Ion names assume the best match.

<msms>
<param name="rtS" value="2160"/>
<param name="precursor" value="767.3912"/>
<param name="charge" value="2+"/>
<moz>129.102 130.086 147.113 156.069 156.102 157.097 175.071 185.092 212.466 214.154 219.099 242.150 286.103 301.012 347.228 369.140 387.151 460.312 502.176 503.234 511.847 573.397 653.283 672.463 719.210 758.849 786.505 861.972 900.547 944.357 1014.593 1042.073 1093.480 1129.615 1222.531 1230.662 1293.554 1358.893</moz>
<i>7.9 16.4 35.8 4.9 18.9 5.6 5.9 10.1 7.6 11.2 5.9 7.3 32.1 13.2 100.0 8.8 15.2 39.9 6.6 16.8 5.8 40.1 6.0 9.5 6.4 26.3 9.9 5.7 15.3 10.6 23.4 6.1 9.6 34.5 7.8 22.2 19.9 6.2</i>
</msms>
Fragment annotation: 129.102 [y1-H2O], 130.086 [y1-NH3], 147.113 [y1], 175.071 [a2], 286.103 [b3-H2O], 347.228 [y2], 387.151 [b4-H2O], 460.312 [y3], 502.176 [b5-H2O], 573.397 [y4], 672.463 [y5], 786.505 [y6], 900.547 [y7], 944.357 [b9-NH3], 1014.593 [y8], 1129.615 [y9], 1230.662 [y10]
Call: DSTTDNNNVLIK[Lactyl]K
Probability correct: 0.90
Competing matches: none close
Molecular formula: C63H108N18O26
Explained intensity: 67%
Bonds covered: 10 of 12
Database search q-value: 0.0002
Protein: Allergen Cr-PI-like (LOC113202645, A0A9C6U112)
Measured neutral mass: 1532.768 Da
Order not fixed by the main ion series: D1-T3

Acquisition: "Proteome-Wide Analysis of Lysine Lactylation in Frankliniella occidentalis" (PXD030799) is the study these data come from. The sample was prepared from Frankliniella sp. BIOUG14947-G11. Enzyme used for proteolysis: trypsin. Fragmentation by HCD; spectra measured on Q Exactive HF.